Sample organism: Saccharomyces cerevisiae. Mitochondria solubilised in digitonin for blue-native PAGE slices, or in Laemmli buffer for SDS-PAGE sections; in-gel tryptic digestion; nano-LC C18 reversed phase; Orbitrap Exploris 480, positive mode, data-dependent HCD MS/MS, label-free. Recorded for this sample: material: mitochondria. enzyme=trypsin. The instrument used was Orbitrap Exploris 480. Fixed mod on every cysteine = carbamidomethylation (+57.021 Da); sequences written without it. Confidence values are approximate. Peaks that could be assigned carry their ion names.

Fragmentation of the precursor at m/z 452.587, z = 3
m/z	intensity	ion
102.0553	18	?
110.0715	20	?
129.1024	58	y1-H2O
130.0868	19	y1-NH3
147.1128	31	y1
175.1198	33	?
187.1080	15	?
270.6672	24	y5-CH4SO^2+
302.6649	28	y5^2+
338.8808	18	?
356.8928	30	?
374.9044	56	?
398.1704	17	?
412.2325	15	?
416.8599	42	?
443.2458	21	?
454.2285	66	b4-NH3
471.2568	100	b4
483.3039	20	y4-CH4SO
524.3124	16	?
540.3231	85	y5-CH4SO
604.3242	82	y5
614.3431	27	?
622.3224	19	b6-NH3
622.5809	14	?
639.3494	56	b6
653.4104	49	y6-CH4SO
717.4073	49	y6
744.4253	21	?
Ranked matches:
  KLDNPAIGPM[Oxidation]RK	strong
Modified residues: oxidation on M10
Elemental formula: C58H102N18O17S
Monoisotopic mass: 1354.7391 Da
Explained intensity: 65%
Bonds covered: 4 of 11
Source protein: Heme A synthase COX15 (COX15, P40086)
Location: 282-293
Organism: Saccharomyces cerevisiae
Residues whose order the peaks leave open: K1-N4, P5-A6, G8-R11